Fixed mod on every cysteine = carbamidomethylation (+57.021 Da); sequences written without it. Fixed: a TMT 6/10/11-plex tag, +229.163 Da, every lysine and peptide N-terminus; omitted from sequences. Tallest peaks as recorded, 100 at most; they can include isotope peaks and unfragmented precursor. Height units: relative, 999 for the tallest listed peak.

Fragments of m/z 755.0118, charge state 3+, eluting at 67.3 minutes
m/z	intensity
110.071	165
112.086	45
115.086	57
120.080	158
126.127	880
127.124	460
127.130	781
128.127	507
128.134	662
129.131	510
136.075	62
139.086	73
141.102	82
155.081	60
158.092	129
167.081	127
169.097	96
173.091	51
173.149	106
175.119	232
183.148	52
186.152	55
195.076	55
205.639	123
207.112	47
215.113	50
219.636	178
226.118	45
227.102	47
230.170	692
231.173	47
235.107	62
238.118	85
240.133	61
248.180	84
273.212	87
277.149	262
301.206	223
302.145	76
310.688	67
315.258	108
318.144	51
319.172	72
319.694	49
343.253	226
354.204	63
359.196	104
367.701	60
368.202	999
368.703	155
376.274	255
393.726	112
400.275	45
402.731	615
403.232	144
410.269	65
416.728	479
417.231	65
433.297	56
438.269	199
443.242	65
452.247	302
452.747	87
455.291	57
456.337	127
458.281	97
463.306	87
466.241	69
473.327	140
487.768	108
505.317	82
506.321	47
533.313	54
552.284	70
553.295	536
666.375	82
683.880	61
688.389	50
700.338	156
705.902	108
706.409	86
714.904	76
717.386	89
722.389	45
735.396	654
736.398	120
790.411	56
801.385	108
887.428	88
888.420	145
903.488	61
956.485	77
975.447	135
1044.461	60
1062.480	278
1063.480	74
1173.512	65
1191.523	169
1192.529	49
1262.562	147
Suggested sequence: AHDLS[Phospho]PAAESSSTFSFSGR - 0.99
PTMs: phosphorylation on S5; Calculated mass: 2262.0157 Da; Error: -0.9 ppm; Share of listed intensity explained: 73%; Bonds covered: 14 of 18; Neutral mass: 2262.014 Da; Termini: one end was not made by the enzyme; Order not shown by the fragments: S5-A7, F14-S15, S17-G18
Peak identities: 110.071 is H immonium, 112.086 is R-NH3 immonium, 120.080 is F immonium, 126.127 is tag reporter, 127.124 is tag reporter, 127.130 is tag reporter, 128.127 is tag reporter, 128.134 is tag reporter, 129.131 is tag reporter, 141.102 is int PA-CO, 158.092 is y1-NH3, 169.097 is int PA, 175.119 is y1, 207.112 is int FS-CO, 215.113 is y2-NH3, 219.636 is b2++, 230.170 is cleaved tag, 231.173 is cleaved tag isotope, 235.107 is int FS, 240.133 is int PAA, 273.212 is a1, 277.149 is b3++, 301.206 is b1, 302.145 is y3-NH3, 319.172 is y3, 368.202 is b5-H3PO4++, 368.703 is b5-H3PO4++ isotope, 410.269 is a2, 416.728 is b6-H3PO4++, 417.231 is b6-H3PO4++ isotope, 438.269 is b2, 452.247 is b7-H3PO4++, 452.747 is b7-H3PO4++ isotope, 466.241 is y4, 487.768 is b8-H3PO4++, 552.284 is b9-H3PO4++, 553.295 is b3, 666.375 is b4, 700.338 is y6, 735.396 is b5-H3PO4, 736.398 is b5-H3PO4 isotope, 801.385 is y7, 888.420 is y8, 903.488 is b7-H3PO4, 975.447 is y9, 1044.461 is y10-H2O, 1062.480 is y10, 1063.480 is y10 isotope, 1173.512 is y11-H2O, 1191.523 is y11, 1192.529 is y11 isotope, 1262.562 is y12

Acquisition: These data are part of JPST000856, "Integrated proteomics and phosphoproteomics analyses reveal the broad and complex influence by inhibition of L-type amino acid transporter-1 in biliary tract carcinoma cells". In terms of species, the sample is from Homo sapiens. Protein digestion was performed with trypsin. The spectra were recorded on Q Exactive.